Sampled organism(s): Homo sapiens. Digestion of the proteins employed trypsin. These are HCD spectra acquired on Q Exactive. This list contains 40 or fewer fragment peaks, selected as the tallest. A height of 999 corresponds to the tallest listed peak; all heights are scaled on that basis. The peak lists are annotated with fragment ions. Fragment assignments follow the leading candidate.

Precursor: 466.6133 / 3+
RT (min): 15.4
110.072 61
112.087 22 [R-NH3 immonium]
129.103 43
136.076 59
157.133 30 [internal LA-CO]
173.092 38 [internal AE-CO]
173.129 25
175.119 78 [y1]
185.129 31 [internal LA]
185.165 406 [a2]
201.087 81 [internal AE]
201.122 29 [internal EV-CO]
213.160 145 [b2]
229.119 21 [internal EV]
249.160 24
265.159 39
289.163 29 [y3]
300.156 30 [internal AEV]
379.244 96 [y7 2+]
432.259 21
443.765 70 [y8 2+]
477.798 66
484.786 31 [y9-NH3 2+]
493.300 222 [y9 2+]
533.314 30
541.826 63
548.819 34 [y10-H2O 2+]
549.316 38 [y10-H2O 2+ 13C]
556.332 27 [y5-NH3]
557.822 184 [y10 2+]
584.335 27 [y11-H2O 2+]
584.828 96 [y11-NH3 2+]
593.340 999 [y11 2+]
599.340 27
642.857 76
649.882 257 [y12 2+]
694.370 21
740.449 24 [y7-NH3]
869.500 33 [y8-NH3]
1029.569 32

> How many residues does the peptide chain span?
Length: 13 residues.

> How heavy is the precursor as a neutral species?
Applying (m/z − 1.00728) × 3 yields 1396.818 Da.

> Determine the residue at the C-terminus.
Residue: arginine (R).

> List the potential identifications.
- VLAEVEALKRGGR (confidence 99%)

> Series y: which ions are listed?
y1, y3, y7, y8, y9, y10, y11 and y12.

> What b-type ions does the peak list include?
b2.

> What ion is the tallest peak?
m/z 593.340: y11 2+, the last 11 residues (AEVEALKRGGR), charge 2+.